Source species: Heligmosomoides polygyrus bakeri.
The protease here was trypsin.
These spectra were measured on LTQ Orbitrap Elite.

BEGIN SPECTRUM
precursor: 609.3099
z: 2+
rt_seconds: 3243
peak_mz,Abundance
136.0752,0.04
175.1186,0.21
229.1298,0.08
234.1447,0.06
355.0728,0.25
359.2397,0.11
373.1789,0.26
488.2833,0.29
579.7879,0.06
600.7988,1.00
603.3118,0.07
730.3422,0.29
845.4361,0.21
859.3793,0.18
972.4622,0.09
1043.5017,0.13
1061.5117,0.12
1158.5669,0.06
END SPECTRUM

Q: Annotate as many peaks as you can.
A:
- 175.1186: y1
- 229.1298: y2-17
- 359.2397: y3
- 373.1789: b3
- 488.2833: y4
- 600.7988: parent-17^2
- 603.3118: y5
- 730.3422: b6
- 845.4361: y7
- 859.3793: b7
- 972.4622: b8
- 1043.5017: b9
- 1061.5117: y9

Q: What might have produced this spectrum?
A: RTDLEDEIAR
P(correct): 0.99

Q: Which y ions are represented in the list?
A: y1, y3, y4, y5, y7 and y9.

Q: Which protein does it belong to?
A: KASH domain-containing protein (HPBE_LOCUS4197, A0A3P8AH06), residues 220 to 229.